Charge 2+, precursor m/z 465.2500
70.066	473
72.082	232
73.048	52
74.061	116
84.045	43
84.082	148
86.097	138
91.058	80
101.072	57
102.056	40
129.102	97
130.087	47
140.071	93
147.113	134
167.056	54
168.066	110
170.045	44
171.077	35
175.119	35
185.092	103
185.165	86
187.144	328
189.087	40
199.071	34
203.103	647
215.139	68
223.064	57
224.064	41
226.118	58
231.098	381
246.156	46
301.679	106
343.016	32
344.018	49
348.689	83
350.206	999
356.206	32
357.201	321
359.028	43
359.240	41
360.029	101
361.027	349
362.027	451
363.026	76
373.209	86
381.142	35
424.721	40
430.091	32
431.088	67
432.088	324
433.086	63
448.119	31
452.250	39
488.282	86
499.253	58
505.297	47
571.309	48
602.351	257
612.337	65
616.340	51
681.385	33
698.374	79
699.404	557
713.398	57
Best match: TEPPGSITK
Est. probability: 0.95
Formula: C40H68N10O15
Calculated mass: 928.4866 Da
Precursor mass error: -1.2 ppm
Share of listed intensity explained: 54%
Species: Homo sapiens
Neutral mass: 928.485 Da
Residues the ladder does not order: T1-E2, G5-T8
Annotation: y7^2 = 350.206, a2 = 203.103, y7 = 699.404, imm. P = 70.066, b2 = 231.098, internal-IT-CO = 187.144, y6 = 602.351, imm. K-NH3 = 84.082, imm. L/I = 86.097, y1 = 147.113, a1 = 74.061, y6^2 = 301.679, y1-H2O = 129.102, internal-IT = 215.139, y1-NH3 = 130.087, y5 = 505.297, imm. E-H2O = 84.045, imm. E = 102.056, internal-PPGSI = 452.250

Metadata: organism=Homo sapiens. Experimental condition: material: cord blood-derived erythroid cells; fraction: SCX fraction 1; method: Q Exactive, label-free. Protease for the digest: trypsin. Fragmentation by HCD.